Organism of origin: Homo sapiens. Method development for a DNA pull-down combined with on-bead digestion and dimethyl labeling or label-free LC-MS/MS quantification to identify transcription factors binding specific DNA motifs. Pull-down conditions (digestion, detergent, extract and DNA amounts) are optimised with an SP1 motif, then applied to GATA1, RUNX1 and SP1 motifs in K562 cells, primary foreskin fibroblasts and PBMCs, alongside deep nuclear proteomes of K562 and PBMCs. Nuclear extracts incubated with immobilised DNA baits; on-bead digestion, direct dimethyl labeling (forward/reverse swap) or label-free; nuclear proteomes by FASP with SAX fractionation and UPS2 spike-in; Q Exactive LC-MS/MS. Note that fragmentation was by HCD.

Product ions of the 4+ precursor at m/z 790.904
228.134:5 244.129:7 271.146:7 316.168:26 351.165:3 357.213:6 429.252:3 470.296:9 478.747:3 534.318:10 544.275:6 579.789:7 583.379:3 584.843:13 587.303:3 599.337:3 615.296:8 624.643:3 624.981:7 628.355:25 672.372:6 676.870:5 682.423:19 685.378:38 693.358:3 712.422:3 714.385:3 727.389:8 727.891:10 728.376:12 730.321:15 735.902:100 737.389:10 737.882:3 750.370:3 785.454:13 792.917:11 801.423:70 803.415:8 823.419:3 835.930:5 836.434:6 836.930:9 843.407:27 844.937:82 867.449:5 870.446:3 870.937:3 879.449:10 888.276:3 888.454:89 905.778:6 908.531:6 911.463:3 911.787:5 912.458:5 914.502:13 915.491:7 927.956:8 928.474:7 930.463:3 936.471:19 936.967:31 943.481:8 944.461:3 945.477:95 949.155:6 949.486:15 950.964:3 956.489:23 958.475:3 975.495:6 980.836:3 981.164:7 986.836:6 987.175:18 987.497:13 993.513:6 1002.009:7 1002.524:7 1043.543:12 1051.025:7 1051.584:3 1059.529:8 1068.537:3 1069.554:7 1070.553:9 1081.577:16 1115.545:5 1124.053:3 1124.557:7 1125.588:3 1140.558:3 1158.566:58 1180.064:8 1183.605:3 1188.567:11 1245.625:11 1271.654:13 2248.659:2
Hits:
- AMIIDKLEEDINSSMTNSTAASRPPVTLR: 99%
Modified residues: none | Explained intensity: 76% | Cleavages seen: 20 of 28 | From protein: Poly(rC)-binding protein 1 (PCBP1, Q15365) | Protein positions: 73-101 | Precursor neutral mass: 3159.587 Da
Peak assignments:
  228.134 internal IN
  244.129 internal DK
  316.168 b3
  357.213 internal IDK
  429.252 b4
  470.296 internal IIDK
  534.318 y10++
  544.275 b5
  579.789 b10++
  584.843 y11++
  628.355 y12++
  672.372 b6
  676.870 y13-NH3++
  682.423 y6
  685.378 y13++
  693.358 b12++
  727.389 y14-NH3++
  727.891 y14-NH3++ isotope
  735.902 y14++
  785.454 b7
  792.917 y15-NH3++
  801.423 y15++
  835.930 y16-H2O++
  836.434 y16-NH3++
  836.930 y16-NH3++ isotope
  844.937 y16++
  879.449 y17-H2O++
  888.454 y17++
  908.531 y8-NH3
  911.463 y25+++
  914.502 b8
  936.471 y18-H2O++
  936.967 y18-NH3++
  945.477 y18++
  949.155 y26+++
  949.486 y26+++ isotope
  958.475 b27+++
  986.836 y27+++
  987.175 y27+++ isotope
  993.513 y19-NH3++
  1002.009 y19++
  1043.543 b9
  1051.025 y20-NH3++
  1059.529 y20++
  1115.545 y21-NH3++
  1124.053 y21++
  1124.557 y21++ isotope
  1140.558 b10-H2O
  1158.566 b10
  1180.064 y22-NH3++
  1188.567 y22++
  1271.654 b11